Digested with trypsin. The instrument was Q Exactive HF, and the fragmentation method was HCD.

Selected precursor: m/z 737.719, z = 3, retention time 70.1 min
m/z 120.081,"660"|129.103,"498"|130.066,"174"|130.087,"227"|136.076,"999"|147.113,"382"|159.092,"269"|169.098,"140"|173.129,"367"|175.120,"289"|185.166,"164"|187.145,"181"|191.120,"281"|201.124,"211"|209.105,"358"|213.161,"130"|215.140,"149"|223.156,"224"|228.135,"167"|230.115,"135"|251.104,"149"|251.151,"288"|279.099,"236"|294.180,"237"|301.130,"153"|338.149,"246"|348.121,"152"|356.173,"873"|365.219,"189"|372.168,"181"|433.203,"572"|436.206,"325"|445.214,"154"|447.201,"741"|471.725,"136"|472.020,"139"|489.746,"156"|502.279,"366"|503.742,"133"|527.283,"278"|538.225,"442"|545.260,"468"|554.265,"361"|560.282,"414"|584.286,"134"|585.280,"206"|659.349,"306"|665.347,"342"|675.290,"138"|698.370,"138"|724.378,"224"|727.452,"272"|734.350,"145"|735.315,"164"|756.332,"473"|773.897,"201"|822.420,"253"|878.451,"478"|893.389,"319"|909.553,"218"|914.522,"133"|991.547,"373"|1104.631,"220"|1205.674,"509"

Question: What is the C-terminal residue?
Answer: Lysine, symbol K.

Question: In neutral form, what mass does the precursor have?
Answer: Result 2210.135 Da; calc: (m/z − 1.00728) × 3.

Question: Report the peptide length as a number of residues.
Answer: Length: 19 residues.

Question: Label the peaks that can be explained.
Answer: 120.081 = F immonium, 129.103 = y1-H2O, 130.087 = y1-NH3, 136.076 = Y immonium, 147.113 = y1, 187.145 = int. LT-CO, 191.120 = a2, 209.105 = int. AH, 215.140 = int. LT, 223.156 = int. HI-CO, 228.135 = int. LN, 251.151 = int. HI, 294.180 = y2, 301.130 = int. YH, 356.173 = b3, 365.219 = y3, 372.168 = int. YHA, 447.201 = b8^2+, 502.279 = y4, 503.742 = b9^2+, 545.260 = b10-H2O^2+, 554.265 = b10^2+, 584.286 = b5, 665.347 = y5, 724.378 = b13^2+, 756.332 = b7, 773.897 = b14^2+, 878.451 = y7, 893.389 = b8, 991.547 = y8, 1104.631 = y9, 1205.674 = y10

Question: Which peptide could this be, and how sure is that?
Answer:
* FAHIDGDHLTLLNVYHAFK (confidence 99%)